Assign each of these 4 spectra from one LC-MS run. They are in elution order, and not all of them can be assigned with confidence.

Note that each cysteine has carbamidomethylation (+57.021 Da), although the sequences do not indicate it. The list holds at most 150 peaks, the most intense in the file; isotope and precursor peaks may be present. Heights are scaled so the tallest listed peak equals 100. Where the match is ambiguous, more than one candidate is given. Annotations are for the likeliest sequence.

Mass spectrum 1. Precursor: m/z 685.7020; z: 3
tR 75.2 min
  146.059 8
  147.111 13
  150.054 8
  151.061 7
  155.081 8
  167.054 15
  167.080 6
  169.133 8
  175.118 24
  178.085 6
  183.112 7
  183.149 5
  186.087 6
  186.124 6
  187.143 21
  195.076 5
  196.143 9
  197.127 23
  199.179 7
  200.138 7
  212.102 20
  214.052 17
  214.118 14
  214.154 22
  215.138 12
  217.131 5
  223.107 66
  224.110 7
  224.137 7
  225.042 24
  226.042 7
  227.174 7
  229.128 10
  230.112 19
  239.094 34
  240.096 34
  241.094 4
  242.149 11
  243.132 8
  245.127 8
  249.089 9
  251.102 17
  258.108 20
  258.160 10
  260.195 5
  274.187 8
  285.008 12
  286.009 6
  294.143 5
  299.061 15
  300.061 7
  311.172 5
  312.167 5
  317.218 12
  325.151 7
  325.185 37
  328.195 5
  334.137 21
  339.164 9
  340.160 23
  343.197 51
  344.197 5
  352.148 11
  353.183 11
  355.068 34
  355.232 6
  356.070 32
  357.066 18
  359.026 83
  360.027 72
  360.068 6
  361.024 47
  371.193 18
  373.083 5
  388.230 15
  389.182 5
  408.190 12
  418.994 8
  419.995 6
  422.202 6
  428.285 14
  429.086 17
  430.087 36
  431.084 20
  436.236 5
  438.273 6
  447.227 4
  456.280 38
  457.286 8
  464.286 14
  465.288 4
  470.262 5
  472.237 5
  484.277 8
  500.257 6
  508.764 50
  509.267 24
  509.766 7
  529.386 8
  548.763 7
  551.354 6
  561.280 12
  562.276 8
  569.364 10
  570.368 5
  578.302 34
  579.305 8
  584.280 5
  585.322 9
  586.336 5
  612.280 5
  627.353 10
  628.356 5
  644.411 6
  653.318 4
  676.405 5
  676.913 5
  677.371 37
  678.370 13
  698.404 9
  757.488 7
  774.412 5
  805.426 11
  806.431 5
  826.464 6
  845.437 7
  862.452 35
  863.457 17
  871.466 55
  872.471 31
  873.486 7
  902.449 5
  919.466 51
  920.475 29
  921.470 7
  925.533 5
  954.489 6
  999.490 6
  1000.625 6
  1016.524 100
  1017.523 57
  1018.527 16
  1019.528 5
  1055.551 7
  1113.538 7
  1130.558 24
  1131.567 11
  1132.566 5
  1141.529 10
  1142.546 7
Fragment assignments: nothing assigned
Best candidate: none found
Measured neutral mass: 2054.084 Da

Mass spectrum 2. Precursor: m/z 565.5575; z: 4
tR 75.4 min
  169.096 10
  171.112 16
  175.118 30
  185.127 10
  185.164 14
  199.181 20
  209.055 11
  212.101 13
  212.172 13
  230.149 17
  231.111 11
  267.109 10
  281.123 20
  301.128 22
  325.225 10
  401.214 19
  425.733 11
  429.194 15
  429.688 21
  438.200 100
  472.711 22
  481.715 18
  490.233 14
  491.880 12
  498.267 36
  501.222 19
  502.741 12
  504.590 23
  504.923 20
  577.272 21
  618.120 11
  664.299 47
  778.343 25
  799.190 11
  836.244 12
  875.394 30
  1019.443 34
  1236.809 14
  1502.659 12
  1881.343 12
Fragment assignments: 175.118 is y1+; 230.149 is b2+; 325.225 is b3-H2O+; 401.214 is y3+; 498.267 is y4+
Best candidate: TKLVDFGLRPLFEASSPPER, 0.60
Measured neutral mass: 2258.201 Da

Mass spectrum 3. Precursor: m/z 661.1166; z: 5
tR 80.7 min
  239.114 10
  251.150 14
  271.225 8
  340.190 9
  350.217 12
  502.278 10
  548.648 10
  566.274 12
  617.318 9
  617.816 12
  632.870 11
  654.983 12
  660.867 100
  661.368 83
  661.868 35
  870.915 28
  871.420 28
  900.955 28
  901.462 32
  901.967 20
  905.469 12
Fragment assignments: nothing assigned
Best candidate: unidentified
Measured neutral mass: 3300.547 Da

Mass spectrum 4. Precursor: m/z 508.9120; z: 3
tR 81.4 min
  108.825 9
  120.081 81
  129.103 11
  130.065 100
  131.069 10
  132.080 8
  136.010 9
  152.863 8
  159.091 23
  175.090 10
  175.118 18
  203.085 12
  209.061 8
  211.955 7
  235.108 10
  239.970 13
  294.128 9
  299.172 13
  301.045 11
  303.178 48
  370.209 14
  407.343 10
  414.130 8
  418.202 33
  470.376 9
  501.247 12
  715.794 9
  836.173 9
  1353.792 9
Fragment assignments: nothing assigned
Best candidate: no reliable match
Measured neutral mass: 1523.714 Da

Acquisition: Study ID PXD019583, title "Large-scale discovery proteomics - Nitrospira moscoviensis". Material from Nitrospira moscoviensis was analysed. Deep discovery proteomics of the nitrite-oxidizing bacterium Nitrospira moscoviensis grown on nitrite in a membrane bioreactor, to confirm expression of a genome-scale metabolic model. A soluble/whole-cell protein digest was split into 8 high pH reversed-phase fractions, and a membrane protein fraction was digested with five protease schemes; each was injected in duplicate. Experimental condition: run type: fraction series; strain: M-1; genome: NZ_CP011801.1; material: cells; medium: NOB mineral salts medium with nitrite; setting: membrane bioreactor, steady state; extract: soluble protein fraction, high pH reversed-phase fractionated; fraction: high pH fraction 7. Digestion enzyme: trypsin. MS used: Q Exactive.